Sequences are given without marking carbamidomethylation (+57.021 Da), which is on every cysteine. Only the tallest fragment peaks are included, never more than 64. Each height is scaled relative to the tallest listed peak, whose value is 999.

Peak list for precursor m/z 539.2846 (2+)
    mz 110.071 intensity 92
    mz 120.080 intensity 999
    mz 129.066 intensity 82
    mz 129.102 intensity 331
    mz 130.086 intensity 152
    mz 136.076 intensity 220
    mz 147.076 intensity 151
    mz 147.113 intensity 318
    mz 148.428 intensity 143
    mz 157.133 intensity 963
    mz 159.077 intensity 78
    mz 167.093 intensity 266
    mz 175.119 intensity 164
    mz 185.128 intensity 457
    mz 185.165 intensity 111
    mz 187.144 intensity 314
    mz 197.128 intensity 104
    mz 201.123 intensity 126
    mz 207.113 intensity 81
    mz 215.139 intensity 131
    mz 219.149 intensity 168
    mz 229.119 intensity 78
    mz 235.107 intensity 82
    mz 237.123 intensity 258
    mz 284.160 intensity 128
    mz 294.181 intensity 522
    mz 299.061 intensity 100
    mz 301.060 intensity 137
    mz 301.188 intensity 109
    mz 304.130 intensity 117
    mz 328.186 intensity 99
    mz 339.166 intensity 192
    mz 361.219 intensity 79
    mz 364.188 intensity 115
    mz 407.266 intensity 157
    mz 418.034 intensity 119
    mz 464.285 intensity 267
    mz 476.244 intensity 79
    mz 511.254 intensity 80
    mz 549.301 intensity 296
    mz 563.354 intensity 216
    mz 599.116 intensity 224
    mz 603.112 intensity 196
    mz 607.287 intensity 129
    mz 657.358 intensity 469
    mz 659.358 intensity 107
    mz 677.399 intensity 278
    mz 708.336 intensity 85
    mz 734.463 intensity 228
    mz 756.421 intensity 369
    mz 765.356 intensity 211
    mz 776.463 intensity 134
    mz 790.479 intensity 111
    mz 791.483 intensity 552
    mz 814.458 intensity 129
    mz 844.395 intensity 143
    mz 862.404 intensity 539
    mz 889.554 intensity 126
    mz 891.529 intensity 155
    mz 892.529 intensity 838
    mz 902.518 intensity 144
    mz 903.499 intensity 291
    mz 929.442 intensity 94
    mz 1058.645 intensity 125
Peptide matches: {"SSFVSYLFK": "99%"}
Modified residues: none; Monoisotopic mass: 1076.5542 Da; Error: +0.4 ppm; Bond coverage: 6 of 8; Residues the ladder does not order: S5-Y6
Ion assignments: imm(F) (120.080) | y1-H2O (129.102) | y1-NH3 (130.086) | imm(Y) (136.076) | a2 (147.076) | y1 (147.113) | y2 (294.181) | b3-H2O (304.130) | int SYL (364.188) | y3 (407.266) | int SYLF (511.254) | y5 (657.358) | y6 (756.421) | y7 (903.499)

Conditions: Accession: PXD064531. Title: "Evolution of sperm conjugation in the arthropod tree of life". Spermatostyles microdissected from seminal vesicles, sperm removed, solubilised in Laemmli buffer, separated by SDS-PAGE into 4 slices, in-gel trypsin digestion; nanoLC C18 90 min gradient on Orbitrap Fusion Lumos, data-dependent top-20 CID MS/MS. The sample: organism: Cuerna striata; material: spermatostyles (pooled from several males); extract: SDS-PAGE gel slice, in-gel tryptic digest; fraction: gel slice 2. Cleaved with trypsin. Instrument used: Orbitrap Fusion Lumos.